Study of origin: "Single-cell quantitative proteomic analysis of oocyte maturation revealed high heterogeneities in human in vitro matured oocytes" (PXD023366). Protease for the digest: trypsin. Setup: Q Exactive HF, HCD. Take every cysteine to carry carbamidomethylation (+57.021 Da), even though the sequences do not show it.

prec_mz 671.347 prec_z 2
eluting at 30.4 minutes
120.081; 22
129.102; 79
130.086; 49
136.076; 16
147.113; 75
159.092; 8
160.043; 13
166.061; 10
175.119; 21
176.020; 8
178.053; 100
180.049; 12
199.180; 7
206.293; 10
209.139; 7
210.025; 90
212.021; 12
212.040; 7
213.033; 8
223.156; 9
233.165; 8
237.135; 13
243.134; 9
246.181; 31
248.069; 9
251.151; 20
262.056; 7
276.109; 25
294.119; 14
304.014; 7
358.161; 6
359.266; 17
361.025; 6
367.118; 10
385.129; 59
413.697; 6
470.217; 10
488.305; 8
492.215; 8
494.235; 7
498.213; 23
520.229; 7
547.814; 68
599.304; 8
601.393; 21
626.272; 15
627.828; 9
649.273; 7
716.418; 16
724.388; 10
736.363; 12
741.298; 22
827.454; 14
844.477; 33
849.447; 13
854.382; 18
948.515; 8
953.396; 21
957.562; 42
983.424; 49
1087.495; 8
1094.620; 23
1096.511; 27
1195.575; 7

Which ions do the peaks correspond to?
147.113 [y1 +K]; 246.181 [y2 +V]; 359.266 [y3 +L]; 488.305 [y4 +E]; 601.393 [y5 +L]; 716.418 [y6 +D]; 844.477 [y7 +Q]; 957.562 [y8 +L]; 1094.620 [y9 +H]; 547.814 [y9^2]; 627.828 [y10^2 +C]; 248.069 [b2 +SC]; 385.129 [b3 +H]; 498.213 [b4 +L]; 626.272 [b5 +Q]; 741.298 [b6 +D]; 854.382 [b7 +L]; 983.424 [b8 +E]; 492.215 [b8^2]; 1096.511 [b9 +L]; 1195.575 [b10 +V]; 129.102 [y1-H2O]; 130.086 [y1-NH3]; 827.454 [y7-NH3]; 367.118 [b3-H2O]; 470.217 [a4]; 223.156 [internal-HL-CO]; 243.134 [internal-LE]; 251.151 [internal-HL]; 358.161 [internal-DLE]; 494.235 [internal-HLQD]

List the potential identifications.
SCHLQDLELVK, probability 0.99

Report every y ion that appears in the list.
y1, y2, y3, y4, y5, y6, y7, y8, y9 and y10.